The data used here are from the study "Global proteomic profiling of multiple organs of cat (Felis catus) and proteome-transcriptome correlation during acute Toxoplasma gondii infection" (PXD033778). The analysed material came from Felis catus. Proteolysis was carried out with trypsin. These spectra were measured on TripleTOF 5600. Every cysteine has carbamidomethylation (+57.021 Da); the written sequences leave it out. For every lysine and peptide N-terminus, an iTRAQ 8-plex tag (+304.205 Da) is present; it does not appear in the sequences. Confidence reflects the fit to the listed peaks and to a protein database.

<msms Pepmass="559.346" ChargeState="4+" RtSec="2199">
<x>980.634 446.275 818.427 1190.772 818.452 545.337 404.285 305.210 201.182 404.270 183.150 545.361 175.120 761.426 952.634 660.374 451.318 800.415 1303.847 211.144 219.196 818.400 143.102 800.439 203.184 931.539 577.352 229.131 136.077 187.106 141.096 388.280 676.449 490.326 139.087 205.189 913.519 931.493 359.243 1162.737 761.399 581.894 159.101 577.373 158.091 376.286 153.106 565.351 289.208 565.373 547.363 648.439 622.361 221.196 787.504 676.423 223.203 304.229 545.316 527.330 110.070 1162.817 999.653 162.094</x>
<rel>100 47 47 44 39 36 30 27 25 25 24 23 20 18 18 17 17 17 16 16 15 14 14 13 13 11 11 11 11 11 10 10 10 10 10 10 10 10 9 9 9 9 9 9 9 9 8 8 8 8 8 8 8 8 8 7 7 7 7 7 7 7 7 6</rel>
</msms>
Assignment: VSGKPLLIGTDVSLAR (99%)
Formula: C86[13C]14H176N26[15N]2O28; Explained intensity: 48%; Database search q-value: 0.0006; Order taken from the database: S2-K4, P5-L6, L14-A15
Peak annotations: 980.634 b4, 446.275 y4, 818.427 y8, 1190.772 b6, 545.337 y5, 404.285 b1, 183.150 internal-PL-CO, 175.120 y1, 761.426 y7, 660.374 y6, 800.415 y8-H2O, 1303.847 b7, 211.144 internal-PL, 229.131 y2-NH3, 913.519 y9-H2O, 359.243 y3, 158.091 y1-NH3, 376.286 a1, 527.330 y5-H2O